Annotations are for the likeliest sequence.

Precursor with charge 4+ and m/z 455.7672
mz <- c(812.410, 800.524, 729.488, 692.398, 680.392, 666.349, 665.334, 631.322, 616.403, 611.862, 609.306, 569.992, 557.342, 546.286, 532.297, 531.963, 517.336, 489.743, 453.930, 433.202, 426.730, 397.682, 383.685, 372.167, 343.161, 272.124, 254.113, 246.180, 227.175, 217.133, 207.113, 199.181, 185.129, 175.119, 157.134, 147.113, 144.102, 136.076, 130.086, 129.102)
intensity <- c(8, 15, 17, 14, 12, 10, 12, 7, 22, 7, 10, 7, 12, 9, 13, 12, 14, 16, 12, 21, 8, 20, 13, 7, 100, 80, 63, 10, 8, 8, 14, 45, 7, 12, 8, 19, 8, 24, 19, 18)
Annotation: [(199.181, "a2"), (136.076, "immonium Y"), (616.403, "y6"), (130.086, "y1-NH3"), (147.113, "y1"), (129.102, "y1-H2O"), (729.488, "y7"), (800.524, "y8"), (517.336, "y5"), (532.297, "y15^3 isotope"), (453.930, "y13^3"), (680.392, "y13^2"), (531.963, "y15^3"), (246.180, "y2"), (546.286, "b10^2"), (227.175, "b2"), (372.167, "AYH internal"), (611.862, "y12^2")]
Interpretation: LIAYHEVGHAIVGTLVK - confident, 99%
Chemical formula: C85H138N22O22 | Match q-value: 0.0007 | Neutral mass: 1819.040 Da

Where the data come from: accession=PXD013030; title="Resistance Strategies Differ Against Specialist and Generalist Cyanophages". The sample: organism: Synechococcus; treatment: cyanophage infection. Proteolysis: trypsin. The spectra come from Q Exactive, and fragmentation was by HCD.